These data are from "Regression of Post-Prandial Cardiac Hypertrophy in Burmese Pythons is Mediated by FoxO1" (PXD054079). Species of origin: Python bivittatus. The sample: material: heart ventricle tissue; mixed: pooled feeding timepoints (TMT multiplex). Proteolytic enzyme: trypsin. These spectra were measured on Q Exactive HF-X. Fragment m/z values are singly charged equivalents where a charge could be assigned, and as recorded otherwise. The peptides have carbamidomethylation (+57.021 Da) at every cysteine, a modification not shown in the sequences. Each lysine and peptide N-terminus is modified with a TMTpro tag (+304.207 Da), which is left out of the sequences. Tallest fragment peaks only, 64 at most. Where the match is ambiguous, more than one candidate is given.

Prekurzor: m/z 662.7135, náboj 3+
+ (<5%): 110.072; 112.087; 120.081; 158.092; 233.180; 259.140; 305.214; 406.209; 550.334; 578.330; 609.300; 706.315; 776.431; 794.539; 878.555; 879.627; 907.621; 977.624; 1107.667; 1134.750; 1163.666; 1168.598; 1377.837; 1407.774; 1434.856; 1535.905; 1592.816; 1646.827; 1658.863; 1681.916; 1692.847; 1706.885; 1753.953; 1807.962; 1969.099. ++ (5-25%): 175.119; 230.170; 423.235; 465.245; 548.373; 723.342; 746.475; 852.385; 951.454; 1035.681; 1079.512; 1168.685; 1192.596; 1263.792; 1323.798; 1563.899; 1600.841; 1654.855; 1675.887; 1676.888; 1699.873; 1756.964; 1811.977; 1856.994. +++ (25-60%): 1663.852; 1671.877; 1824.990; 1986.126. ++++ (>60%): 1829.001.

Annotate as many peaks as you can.
112.087  imm. R-NH3
120.081  imm. F
158.092  y1-NH3
175.119  y1
259.140  y2-NH3
305.214  tag ion
406.209  y3-NH3
423.235  y3
609.300  y5
706.315  y6-NH3
723.342  y6
794.539  b2
852.385  y7
879.627  a3
907.621  b3
951.454  y8
1035.681  b4
1079.512  y9
1134.750  b5
1192.596  y10
1263.792  b6
1377.837  b7
1434.856  b8
1535.905  a9
1563.899  b9
1986.126  prec

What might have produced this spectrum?
GKLQVENGEFTR
Conf.: near certain

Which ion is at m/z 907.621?
The signal at m/z 907.621 corresponds to b3, namely the first 3 residues (GKL), charge 1+.